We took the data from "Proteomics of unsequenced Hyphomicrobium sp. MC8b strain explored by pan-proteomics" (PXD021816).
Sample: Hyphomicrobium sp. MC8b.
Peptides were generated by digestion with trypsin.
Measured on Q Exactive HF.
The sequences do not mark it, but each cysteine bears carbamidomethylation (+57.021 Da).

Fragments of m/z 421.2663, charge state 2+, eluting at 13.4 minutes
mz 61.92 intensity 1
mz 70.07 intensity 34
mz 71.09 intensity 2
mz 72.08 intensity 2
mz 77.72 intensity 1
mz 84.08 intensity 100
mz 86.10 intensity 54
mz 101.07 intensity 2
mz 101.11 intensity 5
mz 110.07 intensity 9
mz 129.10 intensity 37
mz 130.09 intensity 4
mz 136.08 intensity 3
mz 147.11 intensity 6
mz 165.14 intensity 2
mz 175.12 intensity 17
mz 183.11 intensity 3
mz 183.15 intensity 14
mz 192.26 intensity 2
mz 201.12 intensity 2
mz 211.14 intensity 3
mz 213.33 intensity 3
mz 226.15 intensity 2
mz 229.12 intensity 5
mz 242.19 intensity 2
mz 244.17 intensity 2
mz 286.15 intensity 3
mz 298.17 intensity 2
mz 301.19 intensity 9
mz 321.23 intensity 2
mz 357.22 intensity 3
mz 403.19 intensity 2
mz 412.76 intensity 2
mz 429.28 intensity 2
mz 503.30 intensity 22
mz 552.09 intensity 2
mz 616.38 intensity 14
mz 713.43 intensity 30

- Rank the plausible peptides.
  KPLSLQR, probability 90%

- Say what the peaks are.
  175.12 → y1
503.30 → y4
616.38 → y5
713.43 → y6
357.22 → y6²⁺
226.15 → b2
286.15 → y2-NH3
321.23 → b3-H2O
101.11 → a1
183.11 → internal LS-H2O
183.15 → internal PL-CO
201.12 → internal LS
211.14 → internal PL
298.17 → internal PLS
70.07 → imm P
84.08 → imm K-NH3
86.10 → imm L/I
101.07 → imm Q

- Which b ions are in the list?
  b2.

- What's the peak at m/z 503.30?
  m/z: 503.30 | Ion: y4 | Description: the last 4 residues (SLQR), charge 1+

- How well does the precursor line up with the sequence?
  Theoretical m/z 421.2663; mass error -0.1 ppm.